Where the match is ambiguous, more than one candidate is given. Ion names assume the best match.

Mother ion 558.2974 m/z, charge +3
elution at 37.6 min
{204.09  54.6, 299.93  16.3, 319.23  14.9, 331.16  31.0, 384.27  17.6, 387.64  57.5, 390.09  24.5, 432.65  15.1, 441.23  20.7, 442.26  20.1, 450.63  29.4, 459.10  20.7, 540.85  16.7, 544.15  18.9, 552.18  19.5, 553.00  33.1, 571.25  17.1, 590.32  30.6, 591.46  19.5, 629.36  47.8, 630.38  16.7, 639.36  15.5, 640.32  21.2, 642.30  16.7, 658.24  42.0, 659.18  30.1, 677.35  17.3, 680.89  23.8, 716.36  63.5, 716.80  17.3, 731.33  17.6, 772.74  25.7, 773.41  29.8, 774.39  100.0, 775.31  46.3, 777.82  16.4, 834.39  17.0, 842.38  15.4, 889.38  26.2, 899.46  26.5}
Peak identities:
y(2) +GK: 204.09
y(3) +D: 319.23
y(4) +A: 390.09
y(6) +SI: 590.32
y(7) +S: 677.35
y(8) +P: 774.39
y(8)^2: 387.64
y(9) +D: 889.38
y(13)^2: 680.89
y(14)^2 +A: 716.36
y(15)^2 +L: 772.74
b(8): 899.46
b(8)^2: 450.63
b(12)^2: 642.30
b(6)-NH3: 639.36
b(8)-H2O^2: 441.23
y(8) iso1: 775.31
Proposed sequence: KLADLDKDPSSIADGK - 0.99
PTMs: none
Molecular formula: C71H121N19O27
Monoisotopic mass: 1671.8679 Da
Precursor error: +1.5 ppm
Share of listed intensity explained: 53%
Cleavages seen: 10 of 15
Residues whose order the peaks leave open: D4-K7, S11-I12, G15-K16

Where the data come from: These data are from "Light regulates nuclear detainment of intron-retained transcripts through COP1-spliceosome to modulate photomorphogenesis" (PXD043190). The sample was sourced from Arabidopsis thaliana. Sample details: genotype: DCS6 overexpression (YFP tag); treatment: immunoprecipitation bait DCS6 (YFP tag). Cleaved with trypsin. Precursors were fragmented using HCD; instrument: Orbitrap Fusion. MS2 resolution: low (0.5 m/z tolerance).